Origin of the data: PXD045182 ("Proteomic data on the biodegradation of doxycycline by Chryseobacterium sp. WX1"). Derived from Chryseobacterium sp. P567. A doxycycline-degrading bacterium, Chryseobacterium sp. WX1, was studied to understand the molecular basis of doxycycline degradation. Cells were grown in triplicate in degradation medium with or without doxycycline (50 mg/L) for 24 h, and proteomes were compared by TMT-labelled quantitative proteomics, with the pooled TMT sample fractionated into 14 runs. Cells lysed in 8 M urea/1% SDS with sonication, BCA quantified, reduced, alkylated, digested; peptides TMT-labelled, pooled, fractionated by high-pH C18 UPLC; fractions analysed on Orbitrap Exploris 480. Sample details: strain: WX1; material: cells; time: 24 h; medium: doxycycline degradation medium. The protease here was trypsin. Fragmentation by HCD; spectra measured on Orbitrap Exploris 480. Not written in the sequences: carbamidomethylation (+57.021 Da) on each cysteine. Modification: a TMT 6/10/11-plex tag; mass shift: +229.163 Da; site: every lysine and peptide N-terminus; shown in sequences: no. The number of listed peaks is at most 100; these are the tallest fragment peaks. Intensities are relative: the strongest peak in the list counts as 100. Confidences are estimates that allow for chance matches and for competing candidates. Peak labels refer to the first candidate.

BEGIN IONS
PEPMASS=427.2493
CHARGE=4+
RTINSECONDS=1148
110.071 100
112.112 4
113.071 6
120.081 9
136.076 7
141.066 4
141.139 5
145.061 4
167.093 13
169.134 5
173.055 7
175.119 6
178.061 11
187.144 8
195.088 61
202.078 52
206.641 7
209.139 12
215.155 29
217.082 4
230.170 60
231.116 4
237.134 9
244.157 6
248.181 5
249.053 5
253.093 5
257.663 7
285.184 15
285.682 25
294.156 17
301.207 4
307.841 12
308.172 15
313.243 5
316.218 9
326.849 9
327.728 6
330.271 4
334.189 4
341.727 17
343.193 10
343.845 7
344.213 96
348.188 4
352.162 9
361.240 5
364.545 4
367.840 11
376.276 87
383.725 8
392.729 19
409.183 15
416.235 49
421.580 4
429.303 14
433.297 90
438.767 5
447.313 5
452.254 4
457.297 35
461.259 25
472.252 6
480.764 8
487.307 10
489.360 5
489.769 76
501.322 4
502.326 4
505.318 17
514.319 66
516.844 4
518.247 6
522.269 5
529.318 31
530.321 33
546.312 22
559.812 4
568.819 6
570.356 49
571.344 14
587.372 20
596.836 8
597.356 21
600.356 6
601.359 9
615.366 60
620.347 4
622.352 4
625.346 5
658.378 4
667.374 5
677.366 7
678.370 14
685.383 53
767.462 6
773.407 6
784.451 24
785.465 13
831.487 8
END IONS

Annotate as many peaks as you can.
110.071 → H immonium
167.093 → internal-GH-CO
195.088 → internal-GH
209.139 → internal-HV-CO
230.170 → intact tag
237.134 → internal-HV
253.093 → internal-DH
285.682 → y3^2
294.156 → internal-GHV
307.841 → y6^3
308.172 → internal-IGH
316.218 → a1
326.849 → y7^3
334.189 → y4-H2O^2
343.193 → y4^2
344.213 → b1
352.162 → internal-HVD
364.545 → y8^3
376.276 → y1
383.725 → y5-H2O^2
392.729 → y5^2
409.183 → internal-GHVD
429.303 → a2
433.297 → y2
452.254 → y6-H2O^2
457.297 → b2
461.259 → y6^2
480.764 → y7-H2O^2
489.769 → y7^2
514.319 → b3
546.312 → y8^2
559.812 → b9-H2O^2
568.819 → b9^2
570.356 → y3
587.372 → a4
596.836 → y9^2
597.356 → b4-H2O
615.366 → b4
625.346 → y10^2
667.374 → y4-H2O
685.383 → y4
767.462 → b6-H2O
784.451 → y5
785.465 → b6

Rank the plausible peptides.
1. NIGTIGHVDHGK	very strong, 99%